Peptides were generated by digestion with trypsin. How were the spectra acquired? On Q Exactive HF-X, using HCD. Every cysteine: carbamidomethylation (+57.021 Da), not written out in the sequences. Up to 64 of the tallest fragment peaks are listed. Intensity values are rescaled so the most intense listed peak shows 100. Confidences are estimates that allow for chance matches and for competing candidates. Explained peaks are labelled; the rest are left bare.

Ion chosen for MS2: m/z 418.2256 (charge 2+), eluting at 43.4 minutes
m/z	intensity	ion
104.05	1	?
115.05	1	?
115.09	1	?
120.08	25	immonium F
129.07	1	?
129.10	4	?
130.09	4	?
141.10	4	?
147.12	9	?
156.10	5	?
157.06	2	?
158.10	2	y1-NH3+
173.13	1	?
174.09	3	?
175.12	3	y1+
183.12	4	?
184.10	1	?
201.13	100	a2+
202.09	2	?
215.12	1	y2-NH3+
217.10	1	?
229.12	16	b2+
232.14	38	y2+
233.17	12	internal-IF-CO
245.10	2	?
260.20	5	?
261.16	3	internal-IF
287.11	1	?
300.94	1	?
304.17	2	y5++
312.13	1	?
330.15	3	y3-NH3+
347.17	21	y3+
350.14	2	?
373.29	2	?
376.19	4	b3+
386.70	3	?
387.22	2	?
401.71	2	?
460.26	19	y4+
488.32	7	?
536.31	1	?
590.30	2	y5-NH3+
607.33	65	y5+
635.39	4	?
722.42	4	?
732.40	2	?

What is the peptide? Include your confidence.
DIFIDGR
Confidence: 0.95
Apparently also in the isolation window: NSFDIIK, 2+, precursor 418.74. Ions: 147.12 [y1+], 202.09 [b2+], 260.20 [y2+], 373.29 [y3+], 488.32 [y4+], 635.39 [y5+], 722.42 [y6+]